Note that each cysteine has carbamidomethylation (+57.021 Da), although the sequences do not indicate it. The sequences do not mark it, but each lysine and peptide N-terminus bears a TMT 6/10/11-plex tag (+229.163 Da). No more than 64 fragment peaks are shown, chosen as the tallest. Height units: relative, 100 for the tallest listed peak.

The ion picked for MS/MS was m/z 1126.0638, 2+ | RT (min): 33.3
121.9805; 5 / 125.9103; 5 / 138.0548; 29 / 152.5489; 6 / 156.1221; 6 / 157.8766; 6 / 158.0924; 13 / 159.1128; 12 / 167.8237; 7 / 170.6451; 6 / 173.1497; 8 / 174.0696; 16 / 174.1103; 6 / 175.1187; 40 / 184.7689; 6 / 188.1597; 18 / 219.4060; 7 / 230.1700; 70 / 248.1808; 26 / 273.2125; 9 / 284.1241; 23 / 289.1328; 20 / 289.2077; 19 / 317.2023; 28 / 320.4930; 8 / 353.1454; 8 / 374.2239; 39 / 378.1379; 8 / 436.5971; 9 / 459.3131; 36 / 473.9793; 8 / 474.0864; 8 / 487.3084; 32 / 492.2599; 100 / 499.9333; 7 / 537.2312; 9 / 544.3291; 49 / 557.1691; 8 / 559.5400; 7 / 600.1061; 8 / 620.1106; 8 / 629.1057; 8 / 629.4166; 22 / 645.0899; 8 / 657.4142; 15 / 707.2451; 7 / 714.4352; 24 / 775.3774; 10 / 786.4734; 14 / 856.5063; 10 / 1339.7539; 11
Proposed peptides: {"SGLGLGAASGSTSGSGPADSVMR": 0.90}
Mods: only the fixed ones | Chemical formula: C88[13C]4H156N27[15N]O35S | Calculated mass: 2250.1113 Da | Precursor error: +0.8 ppm | Matched intensity: 63% | Cleavages seen: 10 of 22 | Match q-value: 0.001 | From protein: Microtubule-associated protein 6 (Map6, Q63560) | Species: Rattus norvegicus | Residues whose order the peaks leave open: S9-G16, P17-D19, S20-M22
Labelled peaks:
121.9805; 5 <unassigned> / 125.9103; 5 <unassigned> / 138.0548; 29 <unassigned> / 152.5489; 6 <unassigned> / 156.1221; 6 <unassigned> / 157.8766; 6 <unassigned> / 158.0924; 13 <y1-NH3> / 159.1128; 12 <unassigned> / 167.8237; 7 <unassigned> / 170.6451; 6 <unassigned> / 173.1497; 8 <unassigned> / 174.0696; 16 <unassigned> / 174.1103; 6 <unassigned> / 175.1187; 40 <y1> / 184.7689; 6 <unassigned> / 188.1597; 18 <unassigned> / 219.4060; 7 <unassigned> / 230.1700; 70 <cleaved tag> / 248.1808; 26 <unassigned> / 273.2125; 9 <unassigned> / 284.1241; 23 <int PAD> / 289.1328; 20 <y2-NH3> / 289.2077; 19 <a1> / 317.2023; 28 <b1> / 320.4930; 8 <unassigned> / 353.1454; 8 <unassigned> / 374.2239; 39 <b2> / 378.1379; 8 <unassigned> / 436.5971; 9 <unassigned> / 459.3131; 36 <a3> / 473.9793; 8 <unassigned> / 474.0864; 8 <unassigned> / 487.3084; 32 <b3> / 492.2599; 100 <y4> / 499.9333; 7 <unassigned> / 537.2312; 9 <unassigned> / 544.3291; 49 <b4> / 557.1691; 8 <unassigned> / 559.5400; 7 <unassigned> / 600.1061; 8 <unassigned> / 620.1106; 8 <unassigned> / 629.1057; 8 <unassigned> / 629.4166; 22 <a5> / 645.0899; 8 <unassigned> / 657.4142; 15 <b5> / 707.2451; 7 <unassigned> / 714.4352; 24 <b6> / 775.3774; 10 <y7> / 786.4734; 14 <unassigned> / 856.5063; 10 <b8> / 1339.7539; 11 <unassigned>

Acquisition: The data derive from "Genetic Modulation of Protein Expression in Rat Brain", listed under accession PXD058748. The sample was taken from Rattus norvegicus. Conditions of this sample: material: whole brain. The protease here was trypsin. The peptide ions were fragmented by HCD; the mass spectrometer was Orbitrap Fusion.